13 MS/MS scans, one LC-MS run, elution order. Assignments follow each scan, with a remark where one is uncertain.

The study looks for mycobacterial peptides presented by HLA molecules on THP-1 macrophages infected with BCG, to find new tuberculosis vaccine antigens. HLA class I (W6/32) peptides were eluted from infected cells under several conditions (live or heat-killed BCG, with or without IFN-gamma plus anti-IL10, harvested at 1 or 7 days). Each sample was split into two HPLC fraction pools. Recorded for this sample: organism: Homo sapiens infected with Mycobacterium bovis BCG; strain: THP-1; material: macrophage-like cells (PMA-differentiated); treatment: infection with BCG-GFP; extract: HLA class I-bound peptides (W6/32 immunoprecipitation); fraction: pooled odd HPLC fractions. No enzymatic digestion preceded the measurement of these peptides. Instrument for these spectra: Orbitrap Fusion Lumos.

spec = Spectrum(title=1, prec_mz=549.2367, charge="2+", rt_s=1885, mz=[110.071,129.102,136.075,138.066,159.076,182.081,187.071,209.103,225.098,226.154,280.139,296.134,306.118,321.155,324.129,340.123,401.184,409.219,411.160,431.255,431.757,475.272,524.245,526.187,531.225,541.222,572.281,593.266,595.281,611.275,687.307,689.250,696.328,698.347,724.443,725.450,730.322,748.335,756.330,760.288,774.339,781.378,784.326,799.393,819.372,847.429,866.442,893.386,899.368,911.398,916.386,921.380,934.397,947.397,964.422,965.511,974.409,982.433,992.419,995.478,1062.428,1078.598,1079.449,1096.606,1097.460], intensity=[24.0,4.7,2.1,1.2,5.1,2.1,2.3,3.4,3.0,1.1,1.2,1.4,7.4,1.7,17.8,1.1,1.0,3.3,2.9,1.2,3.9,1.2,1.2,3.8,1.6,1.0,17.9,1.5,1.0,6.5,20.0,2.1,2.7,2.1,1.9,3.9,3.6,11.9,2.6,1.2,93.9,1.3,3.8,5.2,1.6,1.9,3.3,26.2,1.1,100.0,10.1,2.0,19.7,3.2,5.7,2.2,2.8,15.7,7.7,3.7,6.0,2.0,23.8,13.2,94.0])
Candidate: DAHSDYARY (confidence 99%)
PTMs: none
Intensity explained: 75%
Protein match: RNA-binding protein 14 (RBM14, Q96PK6)
Ions assigned: 182.08 -> y1, 409.22 -> y3, 572.28 -> y4, 687.31 -> y5, 774.34 -> y6, 911.40 -> y7, 982.43 -> y8, 187.07 -> b2, 324.13 -> b3, 411.16 -> b4, 526.19 -> b5, 689.25 -> b6, 760.29 -> b7, 916.39 -> b8, 321.16 -> y2-17, 756.33 -> y6-18, 893.39 -> y7-18, 964.42 -> y8-18, 306.12 -> b3-18, 899.37 -> b8-17, 159.08 -> a2, 296.13 -> a3, 1097.46 -> parent, 209.10 -> internal-AH, 225.10 -> internal-HS, 340.12 -> internal-HSD, 110.07 -> H immonium, 136.08 -> Y immonium

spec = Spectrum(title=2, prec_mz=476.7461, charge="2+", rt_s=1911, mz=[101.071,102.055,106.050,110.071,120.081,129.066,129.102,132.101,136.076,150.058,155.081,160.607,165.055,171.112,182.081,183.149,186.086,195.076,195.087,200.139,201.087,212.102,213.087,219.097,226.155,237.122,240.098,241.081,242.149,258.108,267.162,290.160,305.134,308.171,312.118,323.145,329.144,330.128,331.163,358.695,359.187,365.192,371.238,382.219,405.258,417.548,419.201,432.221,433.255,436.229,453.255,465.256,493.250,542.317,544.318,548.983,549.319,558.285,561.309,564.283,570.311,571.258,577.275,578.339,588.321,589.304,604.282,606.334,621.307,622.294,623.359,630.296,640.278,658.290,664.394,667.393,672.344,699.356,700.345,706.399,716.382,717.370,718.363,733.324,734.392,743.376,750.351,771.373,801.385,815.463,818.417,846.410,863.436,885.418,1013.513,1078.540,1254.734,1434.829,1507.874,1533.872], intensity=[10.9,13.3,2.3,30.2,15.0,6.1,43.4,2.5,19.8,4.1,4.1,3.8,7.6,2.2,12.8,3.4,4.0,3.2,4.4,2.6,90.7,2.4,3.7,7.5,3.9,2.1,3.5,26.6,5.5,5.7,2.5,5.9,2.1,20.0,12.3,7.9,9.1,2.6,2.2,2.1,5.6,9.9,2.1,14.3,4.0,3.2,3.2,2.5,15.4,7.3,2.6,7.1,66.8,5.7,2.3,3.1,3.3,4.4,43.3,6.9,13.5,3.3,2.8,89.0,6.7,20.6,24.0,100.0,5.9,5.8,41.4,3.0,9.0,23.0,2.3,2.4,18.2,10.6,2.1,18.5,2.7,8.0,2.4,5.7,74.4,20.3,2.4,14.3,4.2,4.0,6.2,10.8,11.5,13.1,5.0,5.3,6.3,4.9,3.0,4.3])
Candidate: GLHGQLQEA (confidence 95%)
PTMs: none
Intensity explained: 52%
Protein match: Ribosome-binding protein 1 (RRBP1, Q9P2E9)
Ions assigned: 219.10 -> y2, 171.11 -> b2, 308.17 -> b3, 365.19 -> b4, 493.25 -> b5, 606.33 -> b6, 734.39 -> b7, 863.44 -> b8, 432.22 -> b8(2+), 201.09 -> y2-18, 329.14 -> y3-18, 330.13 -> y3-17, 290.16 -> b3-18, 588.32 -> b6-18, 589.30 -> b6-17, 716.38 -> b7-18, 717.37 -> b7-17, 358.70 -> b7-18(2+), 359.19 -> b7-17(2+), 846.41 -> b8-17, 465.26 -> a5, 578.34 -> a6, 706.40 -> a7, 323.15 -> internal-HGQ, 436.23 -> internal-LHGQ, 101.07 -> Q immonium, 102.06 -> E immonium, 110.07 -> H immonium

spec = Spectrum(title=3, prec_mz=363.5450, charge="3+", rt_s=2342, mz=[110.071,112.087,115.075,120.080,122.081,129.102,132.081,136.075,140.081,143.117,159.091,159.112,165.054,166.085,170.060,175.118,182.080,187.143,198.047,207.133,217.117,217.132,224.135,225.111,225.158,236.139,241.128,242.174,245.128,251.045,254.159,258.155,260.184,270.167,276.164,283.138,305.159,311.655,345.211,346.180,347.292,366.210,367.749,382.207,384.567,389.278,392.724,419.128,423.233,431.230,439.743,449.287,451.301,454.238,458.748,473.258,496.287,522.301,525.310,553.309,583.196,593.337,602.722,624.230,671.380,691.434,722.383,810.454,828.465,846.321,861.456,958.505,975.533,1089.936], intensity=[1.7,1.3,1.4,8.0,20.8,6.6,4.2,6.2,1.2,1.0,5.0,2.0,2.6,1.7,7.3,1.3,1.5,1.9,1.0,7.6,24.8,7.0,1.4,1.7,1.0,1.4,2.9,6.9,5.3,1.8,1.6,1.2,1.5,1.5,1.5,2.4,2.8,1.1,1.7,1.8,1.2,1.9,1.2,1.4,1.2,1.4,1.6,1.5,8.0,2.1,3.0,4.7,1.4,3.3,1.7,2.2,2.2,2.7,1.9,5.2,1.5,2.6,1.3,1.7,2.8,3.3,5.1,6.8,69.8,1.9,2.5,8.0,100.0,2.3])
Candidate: LPREAVTRF (confidence 99%)
PTMs: none
Intensity explained: 38%
Protein match: Nucleolar protein 4 (NOL4, O94818)
Ions assigned: 166.09 -> y1, 423.23 -> y3, 522.30 -> y4, 593.34 -> y5, 722.38 -> y6, 439.74 -> y7(2+), 975.53 -> y8, 496.29 -> b4, 305.16 -> y2-17, 861.46 -> y7-17, 431.23 -> y7-17(2+), 958.51 -> y8-17, 175.12 -> b3-18(2+), 454.24 -> internal-PREA, 553.31 -> internal-PREAV, 112.09 -> R-17 immonium, 120.08 -> F immonium

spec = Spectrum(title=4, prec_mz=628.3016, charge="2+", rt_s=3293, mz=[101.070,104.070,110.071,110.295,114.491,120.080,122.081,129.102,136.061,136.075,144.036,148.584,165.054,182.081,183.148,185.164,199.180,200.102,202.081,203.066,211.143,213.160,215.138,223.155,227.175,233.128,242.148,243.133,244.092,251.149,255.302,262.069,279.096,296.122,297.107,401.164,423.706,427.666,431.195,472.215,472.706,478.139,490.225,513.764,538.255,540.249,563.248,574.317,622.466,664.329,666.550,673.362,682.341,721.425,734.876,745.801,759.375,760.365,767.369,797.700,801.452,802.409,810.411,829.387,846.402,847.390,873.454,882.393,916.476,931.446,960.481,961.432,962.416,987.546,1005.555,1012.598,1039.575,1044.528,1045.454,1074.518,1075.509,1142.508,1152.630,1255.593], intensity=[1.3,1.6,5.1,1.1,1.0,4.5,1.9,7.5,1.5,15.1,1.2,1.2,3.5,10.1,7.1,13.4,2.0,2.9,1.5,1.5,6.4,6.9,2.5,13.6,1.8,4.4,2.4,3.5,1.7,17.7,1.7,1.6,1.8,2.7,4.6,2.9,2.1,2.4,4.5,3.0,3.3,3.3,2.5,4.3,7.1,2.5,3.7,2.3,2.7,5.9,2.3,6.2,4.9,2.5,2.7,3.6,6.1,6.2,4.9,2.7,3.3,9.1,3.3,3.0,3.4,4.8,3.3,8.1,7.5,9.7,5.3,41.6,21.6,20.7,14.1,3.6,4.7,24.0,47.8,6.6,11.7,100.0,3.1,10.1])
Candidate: none found

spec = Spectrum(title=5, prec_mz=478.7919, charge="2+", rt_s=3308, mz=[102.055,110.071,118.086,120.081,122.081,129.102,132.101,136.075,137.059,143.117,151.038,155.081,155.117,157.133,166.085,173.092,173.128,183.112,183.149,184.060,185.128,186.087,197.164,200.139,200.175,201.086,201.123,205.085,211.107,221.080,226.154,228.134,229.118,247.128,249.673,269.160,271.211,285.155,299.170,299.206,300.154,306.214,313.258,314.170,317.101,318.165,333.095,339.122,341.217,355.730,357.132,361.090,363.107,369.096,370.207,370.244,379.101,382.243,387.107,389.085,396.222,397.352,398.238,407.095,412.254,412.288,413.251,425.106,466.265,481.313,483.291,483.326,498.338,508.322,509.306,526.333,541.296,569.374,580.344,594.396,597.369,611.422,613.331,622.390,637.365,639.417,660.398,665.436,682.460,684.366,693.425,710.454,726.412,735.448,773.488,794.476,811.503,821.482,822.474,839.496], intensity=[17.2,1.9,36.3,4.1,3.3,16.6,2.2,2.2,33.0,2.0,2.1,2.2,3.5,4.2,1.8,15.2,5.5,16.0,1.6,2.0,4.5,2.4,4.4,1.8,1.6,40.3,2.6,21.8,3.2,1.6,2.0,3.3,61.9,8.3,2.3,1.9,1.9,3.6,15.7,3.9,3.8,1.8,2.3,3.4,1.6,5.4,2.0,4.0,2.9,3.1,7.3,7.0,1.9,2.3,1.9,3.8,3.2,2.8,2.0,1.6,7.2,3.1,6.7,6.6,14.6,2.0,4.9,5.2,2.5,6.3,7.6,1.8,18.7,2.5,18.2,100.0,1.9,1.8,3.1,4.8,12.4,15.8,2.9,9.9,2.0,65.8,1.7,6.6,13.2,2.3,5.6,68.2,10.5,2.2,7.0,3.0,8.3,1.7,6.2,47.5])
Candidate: KVANIIAEV (confidence 95%)
PTMs: none
Intensity explained: 70%
Protein match: Rap1 GTPase-GDP dissociation stimulator 1 (RAP1GDS1, P52306)
Ions assigned: 118.09 -> y1, 247.13 -> y2, 318.17 -> y3, 299.21 -> b3, 413.25 -> b4, 526.33 -> b5, 639.42 -> b6, 710.45 -> b7, 355.73 -> b7(2+), 839.50 -> b8, 229.12 -> y2-18, 300.15 -> y3-18, 396.22 -> b4-17, 508.32 -> b5-18, 509.31 -> b5-17, 622.39 -> b6-17, 693.43 -> b7-17, 821.48 -> b8-18, 822.47 -> b8-17, 200.18 -> a2, 271.21 -> a3, 498.34 -> a5, 611.42 -> a6, 682.46 -> a7, 811.50 -> a8, 157.13 -> internal-IA-28, 173.09 -> internal-AE-28, 185.13 -> internal-IA, 186.09 -> internal-AN, 200.14 -> internal-NI-28, 201.09 -> internal-AE, 228.13 -> internal-NI, 285.16 -> internal-VAN, 299.17 -> internal-ANI, 314.17 -> internal-IAE, 341.22 -> internal-NII, 398.24 -> internal-VANI, 412.25 -> internal-ANII, 102.06 -> E immonium

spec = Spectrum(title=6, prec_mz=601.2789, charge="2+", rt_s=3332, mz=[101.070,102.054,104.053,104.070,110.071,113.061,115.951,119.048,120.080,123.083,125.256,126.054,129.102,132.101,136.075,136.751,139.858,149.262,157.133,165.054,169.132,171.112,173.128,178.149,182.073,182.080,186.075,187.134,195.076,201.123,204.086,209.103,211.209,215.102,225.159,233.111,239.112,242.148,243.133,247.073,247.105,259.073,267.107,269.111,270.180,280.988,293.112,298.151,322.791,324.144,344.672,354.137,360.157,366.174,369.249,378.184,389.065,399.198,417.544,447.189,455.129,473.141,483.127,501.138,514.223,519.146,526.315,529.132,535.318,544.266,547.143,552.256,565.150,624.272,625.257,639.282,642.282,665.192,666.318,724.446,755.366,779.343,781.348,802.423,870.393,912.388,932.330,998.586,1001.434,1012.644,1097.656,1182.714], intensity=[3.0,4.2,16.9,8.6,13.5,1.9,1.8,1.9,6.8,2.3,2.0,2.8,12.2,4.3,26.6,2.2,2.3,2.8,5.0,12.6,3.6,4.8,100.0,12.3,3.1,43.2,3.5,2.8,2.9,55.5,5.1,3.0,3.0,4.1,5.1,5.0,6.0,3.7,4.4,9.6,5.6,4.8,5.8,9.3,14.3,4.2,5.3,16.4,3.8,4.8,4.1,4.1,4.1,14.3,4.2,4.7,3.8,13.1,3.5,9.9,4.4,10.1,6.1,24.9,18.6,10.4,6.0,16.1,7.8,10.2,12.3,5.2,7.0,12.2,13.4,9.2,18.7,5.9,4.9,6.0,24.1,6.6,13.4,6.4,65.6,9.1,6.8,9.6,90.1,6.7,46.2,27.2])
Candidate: SLMDLQDTHAA (confidence 99%)
PTMs: none
Intensity explained: 47%
Protein match: Ras GTPase-activating protein nGAP (RASAL2, Q9UJF2)
Ions assigned: 298.15 -> y3, 399.20 -> y4, 514.22 -> y5, 642.28 -> y6, 755.37 -> y7, 378.18 -> y7(2+), 870.39 -> y8, 1001.43 -> y9, 201.12 -> b2, 447.19 -> b4, 624.27 -> y6-18, 625.26 -> y6-17, 173.13 -> a2, 209.10 -> internal-HA, 239.11 -> internal-TH, 242.15 -> internal-LQ, 247.07 -> internal-MD, 354.14 -> internal-DTH, 360.16 -> internal-LMD, 101.07 -> Q immonium, 104.05 -> M immonium, 110.07 -> H immonium

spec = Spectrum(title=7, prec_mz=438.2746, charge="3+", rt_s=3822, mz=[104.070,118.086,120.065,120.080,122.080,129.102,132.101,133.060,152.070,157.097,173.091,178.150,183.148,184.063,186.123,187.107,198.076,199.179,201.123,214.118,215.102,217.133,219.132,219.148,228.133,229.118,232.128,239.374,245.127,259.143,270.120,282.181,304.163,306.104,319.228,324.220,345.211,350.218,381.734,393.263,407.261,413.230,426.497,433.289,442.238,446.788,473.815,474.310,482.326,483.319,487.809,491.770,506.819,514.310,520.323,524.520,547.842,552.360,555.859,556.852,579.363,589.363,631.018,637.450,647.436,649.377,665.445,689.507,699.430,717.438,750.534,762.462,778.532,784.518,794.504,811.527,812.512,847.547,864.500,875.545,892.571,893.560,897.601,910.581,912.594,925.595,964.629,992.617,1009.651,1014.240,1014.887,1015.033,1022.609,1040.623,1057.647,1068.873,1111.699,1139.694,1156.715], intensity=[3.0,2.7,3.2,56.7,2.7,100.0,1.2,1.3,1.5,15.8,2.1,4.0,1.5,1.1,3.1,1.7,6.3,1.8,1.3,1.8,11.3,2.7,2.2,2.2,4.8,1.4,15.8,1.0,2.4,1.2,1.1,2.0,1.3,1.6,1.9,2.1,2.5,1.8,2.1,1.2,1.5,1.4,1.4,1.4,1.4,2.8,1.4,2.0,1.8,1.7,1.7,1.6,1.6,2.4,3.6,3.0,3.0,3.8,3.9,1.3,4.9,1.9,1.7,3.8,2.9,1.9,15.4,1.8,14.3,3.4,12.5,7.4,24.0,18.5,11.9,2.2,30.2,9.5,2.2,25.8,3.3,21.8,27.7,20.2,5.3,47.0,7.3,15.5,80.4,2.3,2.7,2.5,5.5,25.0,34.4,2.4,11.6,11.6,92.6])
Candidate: GVFPLRGKILNV (confidence 95%)
PTMs: none
Intensity explained: 48%
Ions assigned: 118.09 -> y1, 232.13 -> y2, 345.21 -> y3, 912.59 -> y8, 1009.65 -> y9, 1156.72 -> y10, 157.10 -> b2, 304.16 -> b3, 214.12 -> y2-18, 215.10 -> y2-17, 992.62 -> y9-17, 1139.69 -> y10-17, 589.36 -> b11-18(2+), 129.10 -> a2, 186.12 -> internal-GK, 217.13 -> internal-FP-28, 228.13 -> internal-LN, 245.13 -> internal-FP, 514.31 -> internal-FPLR, 552.36 -> internal-PLRGK, 665.45 -> internal-PLRGKI, 120.08 -> F immonium

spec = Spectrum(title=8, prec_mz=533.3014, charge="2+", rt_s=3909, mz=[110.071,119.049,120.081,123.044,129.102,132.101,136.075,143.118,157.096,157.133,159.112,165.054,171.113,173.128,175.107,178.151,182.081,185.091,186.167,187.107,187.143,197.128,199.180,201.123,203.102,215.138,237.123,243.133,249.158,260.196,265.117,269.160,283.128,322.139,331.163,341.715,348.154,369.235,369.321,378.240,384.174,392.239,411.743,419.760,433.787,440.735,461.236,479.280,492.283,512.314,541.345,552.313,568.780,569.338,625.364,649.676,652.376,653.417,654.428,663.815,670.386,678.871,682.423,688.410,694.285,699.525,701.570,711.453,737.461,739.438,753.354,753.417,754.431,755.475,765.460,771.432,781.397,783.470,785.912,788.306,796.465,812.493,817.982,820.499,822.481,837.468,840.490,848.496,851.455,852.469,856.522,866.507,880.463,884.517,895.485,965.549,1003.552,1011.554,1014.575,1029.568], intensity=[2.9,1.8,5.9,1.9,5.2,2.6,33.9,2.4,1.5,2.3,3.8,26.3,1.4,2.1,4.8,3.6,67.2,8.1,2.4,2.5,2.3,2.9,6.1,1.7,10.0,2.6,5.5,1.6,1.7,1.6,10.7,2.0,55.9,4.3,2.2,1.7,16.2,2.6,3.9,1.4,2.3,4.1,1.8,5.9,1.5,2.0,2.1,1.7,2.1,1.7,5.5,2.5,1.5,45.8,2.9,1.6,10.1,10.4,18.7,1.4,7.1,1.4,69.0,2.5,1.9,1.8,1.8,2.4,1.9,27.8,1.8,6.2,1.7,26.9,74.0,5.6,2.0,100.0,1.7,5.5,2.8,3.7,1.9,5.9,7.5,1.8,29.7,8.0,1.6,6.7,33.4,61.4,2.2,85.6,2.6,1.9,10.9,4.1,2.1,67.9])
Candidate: GLRLELTTY (confidence 99%)
PTMs: none
Intensity explained: 65%
Protein match: Sigma non-opioid intracellular receptor 1 (SIGMAR1, Q99720)
Ions assigned: 182.08 -> y1, 283.13 -> y2, 384.17 -> y3, 895.49 -> y7, 171.11 -> b2, 569.34 -> b5, 682.42 -> b6, 341.72 -> b6(2+), 783.47 -> b7, 392.24 -> b7(2+), 884.52 -> b8, 265.12 -> y2-18, 552.31 -> b5-17, 765.46 -> b7-18, 866.51 -> b8-18, 143.12 -> a2, 541.35 -> a5, 654.43 -> a6, 755.48 -> a7, 856.52 -> a8, 175.11 -> internal-TT-28, 185.09 -> internal-TT-18, 187.14 -> internal-LT-28, 197.13 -> internal-LT-18, 203.10 -> internal-TT, 215.14 -> internal-LT, 243.13 -> internal-LE, 512.31 -> internal-LRLE, 136.08 -> Y immonium

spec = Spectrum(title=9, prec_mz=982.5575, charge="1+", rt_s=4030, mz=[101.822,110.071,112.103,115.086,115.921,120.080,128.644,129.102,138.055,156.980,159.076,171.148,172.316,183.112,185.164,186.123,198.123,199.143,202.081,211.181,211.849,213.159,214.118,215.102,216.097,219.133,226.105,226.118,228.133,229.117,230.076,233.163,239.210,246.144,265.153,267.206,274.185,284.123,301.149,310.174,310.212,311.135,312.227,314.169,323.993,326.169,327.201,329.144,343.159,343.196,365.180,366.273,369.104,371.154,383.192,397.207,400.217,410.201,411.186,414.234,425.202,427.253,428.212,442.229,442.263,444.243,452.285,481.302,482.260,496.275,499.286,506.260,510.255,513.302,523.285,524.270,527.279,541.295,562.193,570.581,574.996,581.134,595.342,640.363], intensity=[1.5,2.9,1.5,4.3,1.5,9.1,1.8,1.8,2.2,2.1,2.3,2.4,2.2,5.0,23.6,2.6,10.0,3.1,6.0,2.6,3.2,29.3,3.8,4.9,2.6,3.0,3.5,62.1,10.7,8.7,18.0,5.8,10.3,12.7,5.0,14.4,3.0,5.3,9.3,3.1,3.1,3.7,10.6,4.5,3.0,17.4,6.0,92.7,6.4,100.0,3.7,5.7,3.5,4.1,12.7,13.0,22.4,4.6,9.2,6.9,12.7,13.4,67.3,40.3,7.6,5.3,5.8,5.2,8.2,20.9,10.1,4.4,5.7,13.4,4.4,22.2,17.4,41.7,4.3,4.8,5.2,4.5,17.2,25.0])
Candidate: IVVDNVPQV (confidence 75%) / IAENLVPNL (confidence 20%)
Ions assigned for the leading candidate: 246.14 -> y2, 343.20 -> y3, 442.26 -> y4, 213.16 -> b2, 312.23 -> b3, 427.25 -> b4, 541.30 -> b5, 640.36 -> b6, 228.13 -> y2-18, 523.29 -> b5-18, 524.27 -> b5-17, 185.16 -> a2, 513.30 -> a5, 314.17 -> internal-VVD, 329.14 -> internal-VDN, 428.21 -> internal-VVDN

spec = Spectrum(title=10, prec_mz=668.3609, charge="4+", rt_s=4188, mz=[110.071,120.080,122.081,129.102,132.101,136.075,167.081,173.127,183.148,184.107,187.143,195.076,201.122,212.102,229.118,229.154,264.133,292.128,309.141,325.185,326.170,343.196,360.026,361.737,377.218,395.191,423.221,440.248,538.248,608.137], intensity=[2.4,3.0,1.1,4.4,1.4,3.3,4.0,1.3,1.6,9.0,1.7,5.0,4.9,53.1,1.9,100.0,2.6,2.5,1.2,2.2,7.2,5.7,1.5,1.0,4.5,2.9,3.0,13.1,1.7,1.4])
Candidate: not identified

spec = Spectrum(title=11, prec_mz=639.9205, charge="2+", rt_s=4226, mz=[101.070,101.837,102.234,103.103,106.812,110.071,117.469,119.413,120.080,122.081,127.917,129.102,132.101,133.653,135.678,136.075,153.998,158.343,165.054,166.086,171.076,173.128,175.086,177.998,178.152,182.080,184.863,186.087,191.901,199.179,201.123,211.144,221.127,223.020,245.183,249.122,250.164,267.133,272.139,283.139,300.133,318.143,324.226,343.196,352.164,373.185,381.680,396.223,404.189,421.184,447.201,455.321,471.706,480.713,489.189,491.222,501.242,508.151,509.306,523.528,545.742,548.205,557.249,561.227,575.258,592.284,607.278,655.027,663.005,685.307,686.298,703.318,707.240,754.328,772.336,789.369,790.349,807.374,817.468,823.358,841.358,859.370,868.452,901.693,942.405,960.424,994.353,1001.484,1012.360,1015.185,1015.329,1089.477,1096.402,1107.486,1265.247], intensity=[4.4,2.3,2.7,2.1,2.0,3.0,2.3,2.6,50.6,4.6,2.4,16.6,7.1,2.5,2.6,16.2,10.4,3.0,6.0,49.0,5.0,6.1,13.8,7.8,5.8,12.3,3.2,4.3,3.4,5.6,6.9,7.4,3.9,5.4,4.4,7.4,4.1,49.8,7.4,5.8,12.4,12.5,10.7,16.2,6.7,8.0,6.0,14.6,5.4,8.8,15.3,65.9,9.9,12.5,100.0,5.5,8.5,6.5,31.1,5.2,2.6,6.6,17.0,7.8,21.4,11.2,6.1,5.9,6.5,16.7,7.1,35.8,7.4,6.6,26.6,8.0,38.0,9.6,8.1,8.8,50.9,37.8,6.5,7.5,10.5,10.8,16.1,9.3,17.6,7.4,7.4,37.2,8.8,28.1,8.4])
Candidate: unknown

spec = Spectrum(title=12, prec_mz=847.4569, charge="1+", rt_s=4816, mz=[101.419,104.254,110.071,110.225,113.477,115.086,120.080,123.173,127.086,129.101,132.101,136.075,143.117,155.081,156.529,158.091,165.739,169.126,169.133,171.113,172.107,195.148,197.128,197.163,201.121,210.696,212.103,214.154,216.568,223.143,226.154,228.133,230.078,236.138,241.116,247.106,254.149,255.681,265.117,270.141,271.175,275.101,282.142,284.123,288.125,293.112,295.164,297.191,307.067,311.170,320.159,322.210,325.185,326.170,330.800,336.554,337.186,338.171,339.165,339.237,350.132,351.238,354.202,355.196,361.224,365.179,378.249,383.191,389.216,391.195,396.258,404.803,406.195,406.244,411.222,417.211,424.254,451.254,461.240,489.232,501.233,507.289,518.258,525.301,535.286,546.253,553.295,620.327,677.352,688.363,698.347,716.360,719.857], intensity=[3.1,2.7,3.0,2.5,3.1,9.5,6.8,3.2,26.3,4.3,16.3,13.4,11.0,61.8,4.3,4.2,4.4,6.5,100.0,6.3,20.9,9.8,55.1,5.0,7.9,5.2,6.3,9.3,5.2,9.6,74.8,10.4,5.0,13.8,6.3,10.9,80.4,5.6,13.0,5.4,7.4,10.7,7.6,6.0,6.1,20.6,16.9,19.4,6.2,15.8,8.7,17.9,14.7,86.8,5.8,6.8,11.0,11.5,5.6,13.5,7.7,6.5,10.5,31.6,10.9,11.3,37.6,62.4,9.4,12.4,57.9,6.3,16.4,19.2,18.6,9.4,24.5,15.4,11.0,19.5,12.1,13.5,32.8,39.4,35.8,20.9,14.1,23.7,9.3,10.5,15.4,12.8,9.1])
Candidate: GLGPVEYL (confidence 90%)
PTMs: none
Intensity explained: 24%
Protein match: Two pore channel protein 1 (TPCN1, Q9ULQ1)
Ions assigned: 132.10 -> y1, 295.16 -> y2, 620.33 -> y5, 677.35 -> y6, 171.11 -> b2, 228.13 -> b3, 325.19 -> b4, 424.25 -> b5, 553.30 -> b6, 716.36 -> b7, 406.20 -> y3-18, 406.24 -> b5-18, 535.29 -> b6-18, 698.35 -> b7-18, 143.12 -> a2, 297.19 -> a4, 396.26 -> a5, 525.30 -> a6, 688.36 -> a7, 136.08 -> Y immonium

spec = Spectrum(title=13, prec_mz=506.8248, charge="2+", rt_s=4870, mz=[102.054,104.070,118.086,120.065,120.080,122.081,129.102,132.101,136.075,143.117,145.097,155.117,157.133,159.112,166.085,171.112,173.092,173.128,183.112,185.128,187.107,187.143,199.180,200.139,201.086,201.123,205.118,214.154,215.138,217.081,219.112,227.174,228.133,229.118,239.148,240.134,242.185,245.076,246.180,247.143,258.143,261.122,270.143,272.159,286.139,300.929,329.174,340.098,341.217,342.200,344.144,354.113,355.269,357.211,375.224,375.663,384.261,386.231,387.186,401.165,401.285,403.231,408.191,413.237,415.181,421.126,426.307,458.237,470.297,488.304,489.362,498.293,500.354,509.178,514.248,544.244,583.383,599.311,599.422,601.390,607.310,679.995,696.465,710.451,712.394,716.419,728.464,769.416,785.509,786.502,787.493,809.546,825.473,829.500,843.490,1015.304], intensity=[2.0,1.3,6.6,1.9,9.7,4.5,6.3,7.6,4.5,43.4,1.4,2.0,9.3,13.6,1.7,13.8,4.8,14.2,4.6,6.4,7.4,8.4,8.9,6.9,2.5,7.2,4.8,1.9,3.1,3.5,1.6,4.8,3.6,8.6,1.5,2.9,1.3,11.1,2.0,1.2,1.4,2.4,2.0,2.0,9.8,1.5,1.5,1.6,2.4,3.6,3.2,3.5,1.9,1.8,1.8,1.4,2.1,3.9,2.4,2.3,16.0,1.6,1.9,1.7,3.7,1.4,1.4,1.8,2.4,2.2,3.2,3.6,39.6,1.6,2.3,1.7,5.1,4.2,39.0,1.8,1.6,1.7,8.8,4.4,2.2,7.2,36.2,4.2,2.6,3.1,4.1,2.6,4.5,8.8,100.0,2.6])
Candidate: no reliable match